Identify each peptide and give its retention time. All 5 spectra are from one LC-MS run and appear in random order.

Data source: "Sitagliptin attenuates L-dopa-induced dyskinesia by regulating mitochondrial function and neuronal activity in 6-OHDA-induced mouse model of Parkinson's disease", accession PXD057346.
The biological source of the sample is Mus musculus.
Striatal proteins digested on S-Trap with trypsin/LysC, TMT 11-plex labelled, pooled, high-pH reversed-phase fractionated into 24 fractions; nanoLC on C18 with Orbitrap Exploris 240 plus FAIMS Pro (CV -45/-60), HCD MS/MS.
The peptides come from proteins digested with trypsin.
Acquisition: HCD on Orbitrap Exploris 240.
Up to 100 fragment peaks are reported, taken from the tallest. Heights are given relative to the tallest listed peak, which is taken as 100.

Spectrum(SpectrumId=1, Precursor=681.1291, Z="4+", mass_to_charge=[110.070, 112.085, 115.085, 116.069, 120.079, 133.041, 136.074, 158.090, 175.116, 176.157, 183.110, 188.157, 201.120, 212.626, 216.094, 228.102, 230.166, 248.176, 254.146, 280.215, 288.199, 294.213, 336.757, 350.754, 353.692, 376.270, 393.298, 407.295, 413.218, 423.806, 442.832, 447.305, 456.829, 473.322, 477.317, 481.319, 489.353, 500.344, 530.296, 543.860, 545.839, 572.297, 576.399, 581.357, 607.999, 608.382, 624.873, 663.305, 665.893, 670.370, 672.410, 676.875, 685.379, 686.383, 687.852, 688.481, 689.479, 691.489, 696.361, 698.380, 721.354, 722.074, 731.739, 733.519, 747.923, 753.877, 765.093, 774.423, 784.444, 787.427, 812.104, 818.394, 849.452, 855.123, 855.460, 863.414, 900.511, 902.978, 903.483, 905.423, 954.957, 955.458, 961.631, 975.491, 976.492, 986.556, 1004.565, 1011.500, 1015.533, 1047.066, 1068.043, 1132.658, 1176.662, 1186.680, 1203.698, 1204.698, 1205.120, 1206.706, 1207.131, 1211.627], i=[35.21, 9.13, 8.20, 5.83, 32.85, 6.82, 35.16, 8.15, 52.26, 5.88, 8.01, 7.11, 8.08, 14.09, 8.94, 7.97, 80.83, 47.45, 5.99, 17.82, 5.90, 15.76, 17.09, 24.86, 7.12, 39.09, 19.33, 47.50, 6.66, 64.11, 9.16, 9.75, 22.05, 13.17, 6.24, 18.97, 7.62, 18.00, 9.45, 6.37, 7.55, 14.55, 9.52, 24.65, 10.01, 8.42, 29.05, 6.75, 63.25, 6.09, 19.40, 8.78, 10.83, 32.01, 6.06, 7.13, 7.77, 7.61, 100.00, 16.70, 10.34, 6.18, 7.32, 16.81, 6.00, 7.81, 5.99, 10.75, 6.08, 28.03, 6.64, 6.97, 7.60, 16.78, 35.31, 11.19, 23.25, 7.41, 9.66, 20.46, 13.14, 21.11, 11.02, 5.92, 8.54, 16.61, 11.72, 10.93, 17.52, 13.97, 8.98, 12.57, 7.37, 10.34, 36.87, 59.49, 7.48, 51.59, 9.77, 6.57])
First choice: [TMT6plex]-K[TMT6plex]LLVSSEDYGRDLTGVQNLR
Confidence in the match: very strong, 99%
Other contenders: nothing close
Peak annotations:
696.361 y(12)^2
230.166 intact tag
665.893 b(8)^2
175.116 y(1)
407.295 b(3)^2
136.074 Y immonium
686.383 y(6)
787.427 y(7)
350.754 b(2)^2
900.511 y(8)
456.829 b(4)^2
955.458 y(17)^2 13C
905.423 y(16)^2
500.344 b(5)^2
1015.533 y(9)
698.380 b(15)^3
294.213 b(1)^2
1047.066 b(15)^2
954.957 y(17)^2
1011.500 y(18)^2
607.999 b(12)^3
903.483 b(12)-NH3^2 13C
530.296 y(4)
112.085 R-NH3 immonium
1068.043 y(19)^2
676.875 precursor-NH3^4
608.382 b(7)^2
158.090 y(1)-NH3
753.877 y(13)^2
902.978 b(12)-NH3^2
818.394 y(14)^2
812.104 b(18)^3
1211.627 y(11)-NH3
543.860 b(6)^2
687.852 y(12)-NH3^2
288.199 y(2)
Eluted at 65.2 min

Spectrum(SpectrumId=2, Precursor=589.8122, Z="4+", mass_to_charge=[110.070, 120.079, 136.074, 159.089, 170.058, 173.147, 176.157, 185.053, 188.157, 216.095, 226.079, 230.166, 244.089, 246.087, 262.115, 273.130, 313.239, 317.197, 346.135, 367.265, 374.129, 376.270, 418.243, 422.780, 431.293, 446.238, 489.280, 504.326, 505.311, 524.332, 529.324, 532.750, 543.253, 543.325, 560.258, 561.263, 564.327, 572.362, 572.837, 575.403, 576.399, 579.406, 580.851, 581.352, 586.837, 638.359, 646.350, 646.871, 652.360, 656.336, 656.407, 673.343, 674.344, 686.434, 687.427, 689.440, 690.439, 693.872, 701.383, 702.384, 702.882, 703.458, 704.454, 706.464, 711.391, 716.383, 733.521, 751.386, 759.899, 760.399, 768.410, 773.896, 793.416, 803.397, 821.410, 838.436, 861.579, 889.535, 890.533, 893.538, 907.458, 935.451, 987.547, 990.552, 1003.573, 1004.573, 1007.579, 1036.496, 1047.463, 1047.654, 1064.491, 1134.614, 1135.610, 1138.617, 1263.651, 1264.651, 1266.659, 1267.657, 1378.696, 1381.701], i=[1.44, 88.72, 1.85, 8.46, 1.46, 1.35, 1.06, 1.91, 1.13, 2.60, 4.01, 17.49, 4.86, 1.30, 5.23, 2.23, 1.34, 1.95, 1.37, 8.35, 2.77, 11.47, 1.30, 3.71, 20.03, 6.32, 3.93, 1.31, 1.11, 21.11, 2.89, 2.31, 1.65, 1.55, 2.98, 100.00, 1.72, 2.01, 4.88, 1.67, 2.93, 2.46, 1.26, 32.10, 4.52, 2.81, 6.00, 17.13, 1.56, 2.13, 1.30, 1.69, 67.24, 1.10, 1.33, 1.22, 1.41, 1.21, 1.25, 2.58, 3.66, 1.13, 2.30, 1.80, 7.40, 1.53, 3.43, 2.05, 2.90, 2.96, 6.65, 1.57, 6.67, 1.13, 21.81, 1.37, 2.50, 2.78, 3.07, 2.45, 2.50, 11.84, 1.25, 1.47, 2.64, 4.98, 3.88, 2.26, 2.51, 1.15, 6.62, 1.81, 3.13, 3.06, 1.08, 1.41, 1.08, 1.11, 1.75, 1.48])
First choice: [TMT6plex]-SEDLFNEMNWQK[TMT6plex]K[TMT6plex]
Confidence in the match: very strong, 99%
Other contenders: nothing close
Peak annotations:
561.263 b(3)
120.079 F immonium
674.344 b(4)
581.352 y(5)^2
821.410 b(5)
524.332 y(4)^2
431.293 y(3)^2
230.166 intact tag
646.871 y(6)^2
935.451 b(6)
376.270 y(1)
159.089 W immonium
367.265 y(2)^2
711.391 y(7)^2
793.416 a(5)
768.410 y(8)^2
1064.491 b(7)
446.238 b(2)
646.350 a(4)
262.115 int. FN
572.837 y(5)-NH3^2
244.089 int. NE
226.079 int. NE-H2O
422.780 y(3)-NH3^2
702.882 y(7)-NH3^2
733.521 y(2)
760.399 y(8)-NH3^2 13C
759.899 y(8)-NH3^2
638.359 y(6)-NH3^2
216.095 int. NE-CO
702.384 y(7)-H2O^2
1047.463 b(7)-NH3
861.579 y(3)
907.458 a(6)
1036.496 a(7)
656.336 b(4)-H2O
317.197 b(1)
543.253 b(3)-H2O
246.087 int. MN
418.243 a(2)
1047.654 y(4)
803.397 b(5)-H2O
Eluted at 73.9 min

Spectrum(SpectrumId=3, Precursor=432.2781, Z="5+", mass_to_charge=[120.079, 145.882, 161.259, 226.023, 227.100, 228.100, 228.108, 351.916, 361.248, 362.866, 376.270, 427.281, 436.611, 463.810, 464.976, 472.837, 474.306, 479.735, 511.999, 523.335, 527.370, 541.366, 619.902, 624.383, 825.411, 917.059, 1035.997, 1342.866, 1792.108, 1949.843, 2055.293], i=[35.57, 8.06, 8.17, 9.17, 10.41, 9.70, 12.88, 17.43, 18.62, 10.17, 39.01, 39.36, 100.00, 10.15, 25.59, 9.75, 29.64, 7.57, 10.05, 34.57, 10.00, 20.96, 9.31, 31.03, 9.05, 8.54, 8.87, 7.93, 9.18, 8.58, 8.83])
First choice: [TMT6plex]-K[TMT6plex]K[TMT6plex]HPELITFK[TMT6plex]
Confidence in the match: very strong, 99%
Other contenders: nothing close
Peak annotations:
436.611 b(5)^3
376.270 y(1)
120.079 F immonium
523.335 y(2)
624.383 y(3)
474.306 b(6)^3
541.366 b(3)^2
361.248 b(3)^3
227.100 int. PE
511.999 b(7)^3
472.837 b(2)^2
Eluted at 45.8 min

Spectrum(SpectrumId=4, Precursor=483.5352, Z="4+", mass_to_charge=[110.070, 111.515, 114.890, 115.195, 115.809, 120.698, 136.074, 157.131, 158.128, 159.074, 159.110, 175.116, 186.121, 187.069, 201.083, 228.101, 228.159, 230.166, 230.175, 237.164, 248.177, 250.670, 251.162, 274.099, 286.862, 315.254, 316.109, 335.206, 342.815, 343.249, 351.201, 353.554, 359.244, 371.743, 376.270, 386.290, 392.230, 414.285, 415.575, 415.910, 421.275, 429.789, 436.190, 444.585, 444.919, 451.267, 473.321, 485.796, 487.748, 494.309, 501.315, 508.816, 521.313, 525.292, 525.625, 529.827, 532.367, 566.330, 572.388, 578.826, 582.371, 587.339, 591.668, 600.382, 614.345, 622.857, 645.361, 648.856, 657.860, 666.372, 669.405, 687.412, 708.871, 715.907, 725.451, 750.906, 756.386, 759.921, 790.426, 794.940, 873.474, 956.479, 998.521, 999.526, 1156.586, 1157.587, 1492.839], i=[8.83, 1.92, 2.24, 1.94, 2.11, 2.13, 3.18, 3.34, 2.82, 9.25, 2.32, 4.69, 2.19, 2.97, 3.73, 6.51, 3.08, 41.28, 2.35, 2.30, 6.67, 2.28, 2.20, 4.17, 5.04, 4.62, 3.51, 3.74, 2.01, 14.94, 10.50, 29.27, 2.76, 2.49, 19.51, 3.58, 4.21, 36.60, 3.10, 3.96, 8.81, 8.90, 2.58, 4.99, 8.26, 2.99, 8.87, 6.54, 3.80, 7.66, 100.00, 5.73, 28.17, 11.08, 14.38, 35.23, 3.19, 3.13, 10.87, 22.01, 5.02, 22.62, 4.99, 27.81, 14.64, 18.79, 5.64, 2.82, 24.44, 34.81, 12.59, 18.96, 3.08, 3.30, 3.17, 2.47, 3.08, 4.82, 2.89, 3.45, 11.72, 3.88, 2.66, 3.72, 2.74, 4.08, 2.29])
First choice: [TMT6plex]-LASVSADAEVARRK[TMT6plex]
Confidence in the match: very strong, 99%
Other contenders: nothing close
Peak annotations:
501.315 b(3)
230.166 intact tag
414.285 b(2)
529.827 y(7)^2
666.372 y(10)^2
353.554 y(7)^3
521.313 y(7)-NH3^2
600.382 b(4)
657.860 y(10)-NH3^2
587.339 y(8)^2
578.826 y(8)-NH3^2
376.270 y(1)
687.412 b(5)
622.857 y(9)^2
343.249 b(1)
614.345 y(9)-NH3^2
669.405 b(5)-H2O
873.474 b(7)
572.388 a(4)
159.074 int. AS
429.789 y(5)^2
473.321 a(3)
421.275 y(5)-NH3^2
494.309 y(6)^2
485.796 y(6)-NH3^2
286.862 y(5)^3
582.371 b(4)-H2O
444.585 y(10)^3
315.254 a(1)
274.099 int. SAD
415.910 y(9)^3 13C
201.083 int. AE
386.290 a(2)
316.109 int. DAE
794.940 y(13)^2
715.907 y(11)^2
532.367 y(2)
415.575 y(9)^3
187.069 int. AD
359.244 y(1)-NH3
371.743 y(4)-NH3^2
750.906 y(12)-NH3^2
Eluted at 36.9 min

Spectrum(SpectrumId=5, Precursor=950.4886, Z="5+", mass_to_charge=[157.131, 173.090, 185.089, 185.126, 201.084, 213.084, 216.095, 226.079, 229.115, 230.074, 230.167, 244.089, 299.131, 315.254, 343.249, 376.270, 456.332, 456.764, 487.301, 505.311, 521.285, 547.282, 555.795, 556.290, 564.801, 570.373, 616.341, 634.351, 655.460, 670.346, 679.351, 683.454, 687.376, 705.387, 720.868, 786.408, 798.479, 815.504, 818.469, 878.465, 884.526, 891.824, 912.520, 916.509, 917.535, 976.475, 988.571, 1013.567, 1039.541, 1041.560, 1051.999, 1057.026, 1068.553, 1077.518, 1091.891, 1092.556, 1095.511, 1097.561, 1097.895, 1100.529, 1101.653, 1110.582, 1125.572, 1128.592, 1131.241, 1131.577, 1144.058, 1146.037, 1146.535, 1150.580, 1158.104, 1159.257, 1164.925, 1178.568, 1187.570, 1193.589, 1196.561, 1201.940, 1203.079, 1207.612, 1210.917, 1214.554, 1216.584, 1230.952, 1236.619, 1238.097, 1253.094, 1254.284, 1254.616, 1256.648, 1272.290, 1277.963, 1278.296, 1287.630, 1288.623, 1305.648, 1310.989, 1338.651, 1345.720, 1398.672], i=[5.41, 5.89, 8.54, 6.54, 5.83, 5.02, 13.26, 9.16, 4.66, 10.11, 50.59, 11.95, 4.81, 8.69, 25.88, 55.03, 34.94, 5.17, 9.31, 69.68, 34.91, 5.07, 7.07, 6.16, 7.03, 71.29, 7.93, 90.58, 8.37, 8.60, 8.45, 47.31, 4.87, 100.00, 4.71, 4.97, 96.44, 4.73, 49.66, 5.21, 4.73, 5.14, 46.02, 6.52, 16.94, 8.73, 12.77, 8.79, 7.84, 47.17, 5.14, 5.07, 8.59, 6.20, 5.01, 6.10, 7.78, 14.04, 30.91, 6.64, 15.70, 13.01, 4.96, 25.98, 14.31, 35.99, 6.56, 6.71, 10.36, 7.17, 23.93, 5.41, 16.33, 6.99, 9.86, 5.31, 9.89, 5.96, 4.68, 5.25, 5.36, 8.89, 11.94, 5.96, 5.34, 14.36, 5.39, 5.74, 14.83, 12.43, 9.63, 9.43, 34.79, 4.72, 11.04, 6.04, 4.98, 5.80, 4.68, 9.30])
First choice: [TMT6plex]-IINLDNESQTTSSSNNEK[TMT6plex]PEQEK[TMT6plex]EEDIAVLAEEK[TMT6plex]
Confidence in the match: very strong, 99%
Other contenders: nothing close
Peak annotations:
705.387 y(4)
798.479 b(5)
634.351 y(3)
570.373 b(3)
505.311 y(2)
376.270 y(1)
230.167 intact tag
818.469 y(5)
683.454 b(4)
1041.560 b(7)
912.520 b(6)
1131.577 y(24)^3 13C
456.332 b(2)
1278.296 b(28)^3 13C
1097.895 y(23)^3 13C
1128.592 b(8)
343.249 b(1)
1158.104 y(16)^2
917.535 y(6)
1164.925 y(25)^3
1101.653 y(8)
1254.616 b(27)^3 13C
1131.241 y(24)^3
1097.561 y(23)^3
216.095 int. SQ
1110.582 b(8)-H2O
988.571 y(7)
1256.648 b(9)
244.089 int. NE
1216.584 b(26)^3
230.074 int. DN
1277.963 b(28)^3
487.301 y(2)-H2O
226.079 int. NE-H2O
1013.567 a(7)
315.254 a(1)
1068.553 y(22)^3
655.460 a(4)
616.341 y(3)-H2O
1039.541 y(21)^3
185.126 int. IA
916.509 y(12)^2
173.090 int. AE-CO
201.084 int. AE
1254.284 b(27)^3
157.131 int. IA-CO
1236.619 y(27)^3
1207.612 y(26)^3
1310.989 b(29)^3
687.376 y(4)-H2O
884.526 a(6)
1345.720 y(10)
229.115 int. LD
Eluted at 81.6 min